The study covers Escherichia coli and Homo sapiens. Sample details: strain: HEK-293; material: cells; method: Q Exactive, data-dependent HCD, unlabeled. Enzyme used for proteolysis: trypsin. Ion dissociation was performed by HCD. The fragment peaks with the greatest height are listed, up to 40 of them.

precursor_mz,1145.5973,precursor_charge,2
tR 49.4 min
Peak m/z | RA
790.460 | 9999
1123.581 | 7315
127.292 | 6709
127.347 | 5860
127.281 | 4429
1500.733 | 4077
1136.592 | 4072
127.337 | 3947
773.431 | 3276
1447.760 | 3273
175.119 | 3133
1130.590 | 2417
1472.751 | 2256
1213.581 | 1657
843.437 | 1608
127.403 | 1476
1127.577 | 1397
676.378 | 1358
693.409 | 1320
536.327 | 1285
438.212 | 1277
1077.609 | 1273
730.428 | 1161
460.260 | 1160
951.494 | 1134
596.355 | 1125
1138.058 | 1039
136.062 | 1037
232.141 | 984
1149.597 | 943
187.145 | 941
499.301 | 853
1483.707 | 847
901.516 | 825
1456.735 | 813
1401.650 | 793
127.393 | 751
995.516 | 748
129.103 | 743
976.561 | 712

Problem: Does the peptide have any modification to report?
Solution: No, none.

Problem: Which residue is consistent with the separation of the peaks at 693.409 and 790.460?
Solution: The distance between the peaks is 97.051, which fits the residue mass of proline (P), 97.053.

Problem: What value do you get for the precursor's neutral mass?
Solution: The neutral mass is 2289.180 Da, from (m/z − 1.00728) × 2.

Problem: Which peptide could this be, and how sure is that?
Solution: TLSSPSNRPSGETSVPPPPAVGR
Certainty: 0.99

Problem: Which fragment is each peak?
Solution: y1 +R = 175.119, y2 +G = 232.141, y5 +PAV = 499.301, y6 +P = 596.355, y7 +P = 693.409, y8 +P = 790.460, y10 +SV = 976.561, y11 +T = 1077.609, y15 = 1447.760, y19^2+ = 951.494, b8 = 843.437, b12 = 1213.581, b15 +TSV = 1500.733, y7-NH3 = 676.378, y8-NH3 = 773.431, b15-NH3 = 1483.707, a2 = 187.145, prec-H2O^2+ = 1136.592, int(PPPPA) = 460.260

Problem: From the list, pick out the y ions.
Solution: y1, y2, y5, y6, y7, y8, y10, y11, y15 and y19.

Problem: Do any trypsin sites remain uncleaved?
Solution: None.

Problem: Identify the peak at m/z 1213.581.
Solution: m/z 1213.581 is due to b12, that is, the first 12 residues (TLSSPSNRPSGE), charge 1+.

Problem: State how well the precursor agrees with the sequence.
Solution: Computed m/z 1145.5929, giving +3.8 ppm error.